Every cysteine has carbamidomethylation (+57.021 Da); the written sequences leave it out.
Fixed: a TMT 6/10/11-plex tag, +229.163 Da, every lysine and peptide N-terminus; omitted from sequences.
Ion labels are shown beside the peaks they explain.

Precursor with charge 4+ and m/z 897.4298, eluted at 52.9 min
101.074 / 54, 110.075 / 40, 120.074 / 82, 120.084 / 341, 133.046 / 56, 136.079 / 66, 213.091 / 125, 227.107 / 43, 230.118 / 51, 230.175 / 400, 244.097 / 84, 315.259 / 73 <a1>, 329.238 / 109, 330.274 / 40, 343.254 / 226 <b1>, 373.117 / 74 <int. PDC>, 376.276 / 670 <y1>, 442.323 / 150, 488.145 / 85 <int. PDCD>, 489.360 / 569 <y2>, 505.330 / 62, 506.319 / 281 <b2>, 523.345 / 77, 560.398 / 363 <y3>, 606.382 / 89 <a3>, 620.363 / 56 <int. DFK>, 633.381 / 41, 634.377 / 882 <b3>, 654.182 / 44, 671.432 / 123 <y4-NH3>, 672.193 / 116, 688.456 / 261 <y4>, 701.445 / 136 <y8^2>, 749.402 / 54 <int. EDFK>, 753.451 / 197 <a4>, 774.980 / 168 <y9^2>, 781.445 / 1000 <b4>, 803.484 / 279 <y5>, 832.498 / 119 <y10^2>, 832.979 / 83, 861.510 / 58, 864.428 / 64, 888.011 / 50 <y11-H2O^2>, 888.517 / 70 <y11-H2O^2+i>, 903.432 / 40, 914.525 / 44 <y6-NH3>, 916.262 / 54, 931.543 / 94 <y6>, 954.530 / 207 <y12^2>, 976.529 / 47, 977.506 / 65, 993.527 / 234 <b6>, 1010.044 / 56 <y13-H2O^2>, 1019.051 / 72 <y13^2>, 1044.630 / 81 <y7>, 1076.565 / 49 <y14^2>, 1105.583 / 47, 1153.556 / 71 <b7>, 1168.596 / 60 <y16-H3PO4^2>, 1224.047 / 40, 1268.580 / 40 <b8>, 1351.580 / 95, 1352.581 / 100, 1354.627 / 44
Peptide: IYQFPDCDS[Phospho]DEDEDFKLQDQALK
ID confidence: 99%
Close rivals: -
Modifications: phosphorylation on S9
Chemical formula: C146[13C]12H240N32[15N]3O55PS
Monoisotopic mass: 3585.6831 Da
Error: +1.9 ppm
Bonds covered: 20 of 22
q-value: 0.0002
Protein match: Septin-4 (Septin4, P28661)
Protein positions: 317-339

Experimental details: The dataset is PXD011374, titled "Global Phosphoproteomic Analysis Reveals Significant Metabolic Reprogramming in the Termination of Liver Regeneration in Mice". Taxonomy: Mus musculus. Recorded for this sample: material: liver; extract: phosphopeptides (IMAC enrichment). Peptides were produced with trypsin as the protease. These are HCD spectra acquired on Q Exactive Plus.